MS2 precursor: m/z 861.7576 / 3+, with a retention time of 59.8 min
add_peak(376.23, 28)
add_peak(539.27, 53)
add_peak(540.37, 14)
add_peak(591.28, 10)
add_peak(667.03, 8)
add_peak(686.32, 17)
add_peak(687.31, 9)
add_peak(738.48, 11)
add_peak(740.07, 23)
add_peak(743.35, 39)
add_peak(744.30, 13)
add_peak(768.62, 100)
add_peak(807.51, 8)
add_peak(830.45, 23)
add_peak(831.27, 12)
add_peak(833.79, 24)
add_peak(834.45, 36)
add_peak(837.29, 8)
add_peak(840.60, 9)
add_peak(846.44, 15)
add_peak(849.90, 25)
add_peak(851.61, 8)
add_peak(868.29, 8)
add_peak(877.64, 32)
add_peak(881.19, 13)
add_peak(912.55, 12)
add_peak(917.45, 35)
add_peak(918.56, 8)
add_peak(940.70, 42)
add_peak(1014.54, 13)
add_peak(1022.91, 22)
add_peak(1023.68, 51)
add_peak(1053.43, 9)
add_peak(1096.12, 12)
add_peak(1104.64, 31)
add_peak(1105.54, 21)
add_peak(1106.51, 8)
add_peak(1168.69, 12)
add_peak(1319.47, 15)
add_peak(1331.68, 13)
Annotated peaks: y(1) +K[TMT6plex] 376.23, y(2) +Y 539.27, y(3) +F 686.32, y(4) +G 743.35, y(5) +S 830.45, y(6) +S 917.45, y(8) +GM 1105.54, b(3) +[TMT6plex]-TFI 591.28, b(4) +F 738.48, b(8) 1168.69, b(9) +Y 1331.68, b(10)^2 +M[Oxidation] 740.07, b(11)^2 +G 768.62, b(12)^2 +M 833.79, b(13)^2 +S 877.64, b(16)^2 +SGF 1022.91, b(17)^2 +Y 1104.64, b(5)-H2O 807.51, b(13)-H2O^2 868.29, y(16)^2 or b(7) 1053.43, y(2) 13C 540.37, y(3) 13C 687.31, y(4) 13C 744.30, y(5) 13C 831.27, y(6) 13C 918.56, y(8) 13C 1106.51
Candidate: [TMT6plex]-TFIFSDLDYM[Oxidation]GMSSGFYK[TMT6plex] (98%)
Modified residues: a TMT 6/10/11-plex tag on the N-terminus, oxidation on M10 and a TMT 6/10/11-plex tag on K18
Elemental formula: C114[13C]8H177N21[15N]2O34S2
Theoretical neutral mass: 2582.2479 Da
Bond coverage: 12 of 17
From protein: Tryptophan--tRNA ligase, cytoplasmic (WARS1, P23381)
Protein positions: 232-249
Taxon: Homo sapiens
Measured neutral mass: 2582.251 Da

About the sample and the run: The sample material stems from Homo sapiens. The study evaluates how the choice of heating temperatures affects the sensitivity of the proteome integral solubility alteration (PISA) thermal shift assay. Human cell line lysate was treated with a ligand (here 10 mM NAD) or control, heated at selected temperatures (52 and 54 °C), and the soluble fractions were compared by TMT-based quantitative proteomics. Recorded for this sample: material: cell line lysate. Cleavage enzyme: trypsin. Fragmentation: CID; instrument: Orbitrap Fusion. Fragment m/z values are accurate only to about 0.5.